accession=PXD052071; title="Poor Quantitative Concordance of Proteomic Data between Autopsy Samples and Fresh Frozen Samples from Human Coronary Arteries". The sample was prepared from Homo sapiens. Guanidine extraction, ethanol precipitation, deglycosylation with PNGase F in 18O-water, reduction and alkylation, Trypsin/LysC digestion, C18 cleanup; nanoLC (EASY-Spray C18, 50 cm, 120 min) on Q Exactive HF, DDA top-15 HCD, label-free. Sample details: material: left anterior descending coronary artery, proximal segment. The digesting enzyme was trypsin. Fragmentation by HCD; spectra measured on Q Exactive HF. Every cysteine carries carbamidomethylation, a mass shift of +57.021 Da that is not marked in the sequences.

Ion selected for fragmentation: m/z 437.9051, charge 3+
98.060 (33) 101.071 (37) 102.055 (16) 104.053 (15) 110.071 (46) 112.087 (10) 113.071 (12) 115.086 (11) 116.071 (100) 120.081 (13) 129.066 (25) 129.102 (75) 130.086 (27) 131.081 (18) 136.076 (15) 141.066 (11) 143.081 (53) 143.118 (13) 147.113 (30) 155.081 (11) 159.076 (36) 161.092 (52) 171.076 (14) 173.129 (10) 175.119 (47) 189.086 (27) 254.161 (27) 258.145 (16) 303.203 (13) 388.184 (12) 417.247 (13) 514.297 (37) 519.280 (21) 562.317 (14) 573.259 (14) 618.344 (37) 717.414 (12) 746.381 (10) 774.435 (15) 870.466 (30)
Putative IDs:
#1 STPRPTGTPLER: 0.90
PTMs: none
Error: -0.6 ppm
Share of listed intensity explained: 27%
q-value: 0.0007
Protein: Target of Nesh-SH3 (ABI3BP, Q7Z7G0)
Location: 741-752
Protein's organism: Homo sapiens
Stretches of unproven order: S1-T2, P3-R4, P5-T8, L10-E11
Peak annotations: 161.09: a2 | 175.12: y1 | 514.30: y4 | 870.47: y8 | 189.09: b2 | 258.15: a3 | 102.06: Imm-E | 171.08: b2-H2O | 562.32: y10++ | 417.25: y3 | 112.09: Imm-R-NH3